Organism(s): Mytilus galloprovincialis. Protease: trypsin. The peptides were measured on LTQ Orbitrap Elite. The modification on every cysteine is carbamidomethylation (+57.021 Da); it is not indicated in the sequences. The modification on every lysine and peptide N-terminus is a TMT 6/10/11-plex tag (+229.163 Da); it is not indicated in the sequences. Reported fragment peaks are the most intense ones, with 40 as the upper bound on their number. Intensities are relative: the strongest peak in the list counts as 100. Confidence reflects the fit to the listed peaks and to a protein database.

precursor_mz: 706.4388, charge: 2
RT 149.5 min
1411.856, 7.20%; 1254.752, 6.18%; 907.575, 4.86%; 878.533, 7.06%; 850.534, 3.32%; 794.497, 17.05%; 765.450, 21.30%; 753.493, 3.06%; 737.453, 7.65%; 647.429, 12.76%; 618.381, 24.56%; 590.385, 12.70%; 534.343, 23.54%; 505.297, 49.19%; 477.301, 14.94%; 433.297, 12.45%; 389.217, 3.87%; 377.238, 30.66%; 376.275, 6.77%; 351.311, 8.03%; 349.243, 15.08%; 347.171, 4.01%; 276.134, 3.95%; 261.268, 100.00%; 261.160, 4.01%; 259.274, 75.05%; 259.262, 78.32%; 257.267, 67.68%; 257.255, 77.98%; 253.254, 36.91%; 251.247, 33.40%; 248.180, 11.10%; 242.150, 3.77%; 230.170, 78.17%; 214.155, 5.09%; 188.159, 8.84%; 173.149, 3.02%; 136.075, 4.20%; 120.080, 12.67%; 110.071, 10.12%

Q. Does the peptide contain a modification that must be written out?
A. No modification to report.

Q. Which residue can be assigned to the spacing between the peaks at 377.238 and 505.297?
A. The interval measures 128.059 and matches glutamine (Q), residue mass 128.059.

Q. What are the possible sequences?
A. FQIFITGK (confidence 0.99)

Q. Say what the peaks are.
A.
| m/z | ion |
|---|---|
| 120.080 | imm. F |
| 230.170 | whole tag |
| 349.243 | a1 |
| 376.275 | y1 |
| 377.238 | b1 |
| 389.217 | internal QIF |
| 433.297 | y2 |
| 477.301 | a2 |
| 505.297 | b2 |
| 534.343 | y3 |
| 590.385 | a3 |
| 618.381 | b3 |
| 647.429 | y4 |
| 737.453 | a4 |
| 765.450 | b4 |
| 794.497 | y5 |
| 850.534 | a5 |
| 878.533 | b5 |
| 907.575 | y6 |

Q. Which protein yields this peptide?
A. Transglutaminase 1 (MGAL_10B086924, A0A8B6DMF7), residues 155 to 162.